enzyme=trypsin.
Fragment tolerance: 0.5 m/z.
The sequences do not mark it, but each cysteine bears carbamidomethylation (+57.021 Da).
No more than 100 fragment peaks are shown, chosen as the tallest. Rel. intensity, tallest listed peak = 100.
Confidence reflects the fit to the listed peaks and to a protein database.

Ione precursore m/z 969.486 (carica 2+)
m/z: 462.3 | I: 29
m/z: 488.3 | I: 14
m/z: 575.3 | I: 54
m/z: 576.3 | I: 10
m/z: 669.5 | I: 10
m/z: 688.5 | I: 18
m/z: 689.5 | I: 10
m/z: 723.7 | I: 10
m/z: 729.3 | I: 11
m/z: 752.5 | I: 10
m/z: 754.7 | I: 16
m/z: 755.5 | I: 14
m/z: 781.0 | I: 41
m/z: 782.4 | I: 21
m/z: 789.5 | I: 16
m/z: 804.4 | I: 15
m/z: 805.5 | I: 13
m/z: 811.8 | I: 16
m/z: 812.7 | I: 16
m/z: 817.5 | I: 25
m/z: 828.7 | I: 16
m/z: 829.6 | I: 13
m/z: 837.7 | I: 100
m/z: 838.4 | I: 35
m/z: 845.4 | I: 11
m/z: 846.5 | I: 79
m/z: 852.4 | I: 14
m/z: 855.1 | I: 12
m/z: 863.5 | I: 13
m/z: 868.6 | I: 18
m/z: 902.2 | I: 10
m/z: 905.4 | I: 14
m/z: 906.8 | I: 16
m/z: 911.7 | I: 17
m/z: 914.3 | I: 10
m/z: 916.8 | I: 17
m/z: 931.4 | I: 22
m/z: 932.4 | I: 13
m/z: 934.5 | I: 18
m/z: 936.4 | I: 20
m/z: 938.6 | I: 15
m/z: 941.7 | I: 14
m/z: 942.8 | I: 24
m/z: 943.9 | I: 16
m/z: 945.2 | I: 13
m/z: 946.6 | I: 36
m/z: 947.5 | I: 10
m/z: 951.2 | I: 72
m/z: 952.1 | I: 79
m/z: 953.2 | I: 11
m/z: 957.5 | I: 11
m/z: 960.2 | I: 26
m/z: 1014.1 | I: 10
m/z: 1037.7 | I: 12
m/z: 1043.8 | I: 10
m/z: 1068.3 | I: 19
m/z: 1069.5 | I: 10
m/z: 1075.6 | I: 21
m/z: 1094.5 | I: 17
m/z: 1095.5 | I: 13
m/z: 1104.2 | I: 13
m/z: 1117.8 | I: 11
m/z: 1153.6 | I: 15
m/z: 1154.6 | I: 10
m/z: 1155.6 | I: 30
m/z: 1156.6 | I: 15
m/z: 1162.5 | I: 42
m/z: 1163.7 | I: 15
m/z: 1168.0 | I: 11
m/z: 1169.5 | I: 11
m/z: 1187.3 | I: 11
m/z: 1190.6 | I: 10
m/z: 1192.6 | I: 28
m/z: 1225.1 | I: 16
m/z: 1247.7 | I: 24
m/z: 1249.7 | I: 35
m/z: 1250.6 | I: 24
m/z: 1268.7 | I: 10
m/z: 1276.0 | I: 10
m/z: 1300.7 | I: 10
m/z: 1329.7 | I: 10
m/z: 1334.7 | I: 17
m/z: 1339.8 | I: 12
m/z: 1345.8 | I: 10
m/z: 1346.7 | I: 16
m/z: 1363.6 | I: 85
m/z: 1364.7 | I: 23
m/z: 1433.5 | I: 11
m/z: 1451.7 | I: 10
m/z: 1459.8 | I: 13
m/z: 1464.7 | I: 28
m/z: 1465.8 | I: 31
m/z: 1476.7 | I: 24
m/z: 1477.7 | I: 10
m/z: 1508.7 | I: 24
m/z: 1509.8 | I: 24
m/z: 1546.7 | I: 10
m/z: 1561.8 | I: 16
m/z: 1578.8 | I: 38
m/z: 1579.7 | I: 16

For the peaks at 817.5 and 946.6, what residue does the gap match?
The difference is 129.1, which corresponds to glutamate (E), residue mass 129.0.

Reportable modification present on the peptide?
No, none to report.

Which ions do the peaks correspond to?
462.3 (y4), 688.5 (y6 +IL), 817.5 (y7 +E), 946.6 (y8 +E), 1075.6 (y9 +E), 1162.5 (y10 +S), 1249.7 (y11 +S), 1363.6 (y12 +N), 1464.7 (y13 +T), 1578.8 (y14 +N), 846.5 (y15 2+ +I), 863.5 (b8), 1476.7 (b13), 781.0 (y14-H2O 2+), 845.4 (b8-H2O), 1459.8 (b13-NH3), 1546.7 (b14-NH3), 575.3 (y5 or b5), 1346.7 (b12-NH3 or y12-NH3), 947.5 (y8 isotope), 1163.7 (y10 isotope), 1364.7 (y12 isotope), 1465.8 (y13 isotope), 1477.7 (b13 isotope), 1579.7 (y14 isotope)

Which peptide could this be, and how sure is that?
- FVINTNSSEEEILSDLK, firm